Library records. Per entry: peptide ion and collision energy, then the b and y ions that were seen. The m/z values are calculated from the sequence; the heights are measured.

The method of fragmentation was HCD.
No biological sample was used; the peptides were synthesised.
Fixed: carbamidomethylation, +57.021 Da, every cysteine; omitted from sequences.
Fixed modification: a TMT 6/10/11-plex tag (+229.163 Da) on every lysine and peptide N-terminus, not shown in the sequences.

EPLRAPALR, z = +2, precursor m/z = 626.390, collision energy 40
175.119	999	y1+
288.203	30	y2+
342.219	40	y6++
359.213	629	b1+
363.229	120	b4++
398.748	40	b5++
447.288	659	y8++
456.293	150	y4+
482.793	60	b7++
527.330	210	y5+
539.335	80	b8++
569.350	80	b3+
683.431	120	y6+
725.451	80	b4+
796.488	30	b5+
893.568	180	y8+
964.578	100	b7+

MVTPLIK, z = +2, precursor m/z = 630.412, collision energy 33
350.252	30	y4++
361.211	799	b1+
376.276	649	y1+
400.776	10	y5++
460.279	709	b2+
489.360	210	y2+
561.327	829	b3+
602.444	60	y3+
699.497	999	y4+
771.464	140	b5+
800.544	420	y5+
884.548	160	b6+
899.613	250	y6+

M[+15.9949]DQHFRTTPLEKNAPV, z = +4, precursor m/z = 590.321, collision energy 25
215.139	350	y2+
286.176	20	y3+
491.589	20	b10+++
492.233	20	b2+
534.603	20	b11+++
631.811	10	b8++
653.689	90	b12+++
691.703	170	b13+++
715.382	999	b14+++
736.880	10	b10++

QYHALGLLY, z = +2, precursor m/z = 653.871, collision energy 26
182.081	10	y1+
295.165	80	y2+
365.198	140	b4++
408.249	10	y3+
421.740	130	b5++
450.250	999	b6++
506.793	949	b7++
521.292	20	b2+
563.335	400	b8++
578.355	10	y5+
658.351	70	b3+
729.388	100	b4+
842.472	80	b5+
899.494	60	b6+
1012.578	100	b7+

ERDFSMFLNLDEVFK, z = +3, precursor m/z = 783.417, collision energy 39
258.161	20	b2++
262.176	20	y2++
315.674	190	b3++
359.213	30	b1+
376.276	609	y1+
389.208	20	b4++
432.724	80	b5++
498.245	240	b6++
515.314	30	b2+
523.344	999	y2+
571.779	629	b7++
622.413	370	y3+
628.321	370	b8++
630.341	90	b3+
685.342	749	b9++
741.884	110	b10++
751.455	340	y4+
777.409	40	b4+
799.398	440	b11++
863.919	150	b12++
864.441	160	b5+
866.482	460	y5+
913.453	20	b13++
995.482	90	b6+
1093.609	90	y7+
1142.550	100	b7+
1206.693	10	y8+
1255.634	50	b8+
1369.677	60	b9+

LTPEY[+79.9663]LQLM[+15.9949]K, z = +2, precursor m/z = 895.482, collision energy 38
343.254	999	b1+
376.276	450	y1+
444.302	989	b2+
523.311	80	y2+
636.395	50	y3+
670.397	110	b4+
673.835	10	y8++
764.454	30	y4+
877.538	20	y5+
913.427	70	b5+
1026.511	60	b6+
1154.570	80	b7+
1267.654	50	b8+
1346.663	40	y8+

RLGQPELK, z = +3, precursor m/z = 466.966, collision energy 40
193.639	120	b1++
278.692	150	b3++
342.721	190	b4++
358.231	100	y4++
376.276	999	y1+
386.271	130	b1+
391.248	120	b5++
455.769	480	b6++
489.360	789	y2+
512.311	70	b7++
556.377	430	b3+
618.402	420	y3+
684.435	200	b4+
715.455	490	y4+
900.535	30	y6+
910.531	230	b6+
1013.619	40	y7+
1023.615	30	b7+

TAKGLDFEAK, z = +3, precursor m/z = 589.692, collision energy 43
331.218	819	b1+
376.276	789	y1+
380.260	90	b3++
402.255	519	b2+
408.771	190	b4++
447.313	789	y2+
465.313	80	b5++
522.826	999	b6++
576.355	280	y3+
596.361	50	b7++
660.882	100	b8++
723.424	490	y4+
759.513	80	b3+
816.534	130	b4+
838.451	190	y5+
951.535	70	y6+
1008.556	220	y7+
1044.645	180	b6+
1320.756	40	b8+

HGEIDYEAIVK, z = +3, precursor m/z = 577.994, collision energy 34
238.176	10	y2++
277.150	60	b3++
294.718	10	y3++
333.692	50	b4++
367.229	60	b1+
376.276	579	y1+
391.206	639	b5++
424.251	20	b2+
472.737	190	b6++
475.344	999	y2+
537.259	460	b7++
553.293	180	b3+
572.777	170	b8++
588.428	320	y3+
659.465	270	y4+
666.377	100	b4+
781.404	470	b5+
788.508	60	y5+
944.468	80	b6+
1073.510	90	b7+
1144.547	110	b8+

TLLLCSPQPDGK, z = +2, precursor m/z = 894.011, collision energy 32
331.218	280	b1+
376.276	90	y1+
433.297	999	y2+
435.748	10	y6++
444.302	440	b2+
548.324	30	y3+
557.386	619	b3+
645.377	639	y4+
670.470	400	b4+
773.435	30	y5+
830.501	260	b5+
870.488	430	y6+
917.533	240	b6+
957.520	200	y7+
1117.551	190	y8+
1142.644	120	b8+
1230.635	140	y9+
1343.719	60	y10+
1354.724	120	b10+
1456.803	30	y11+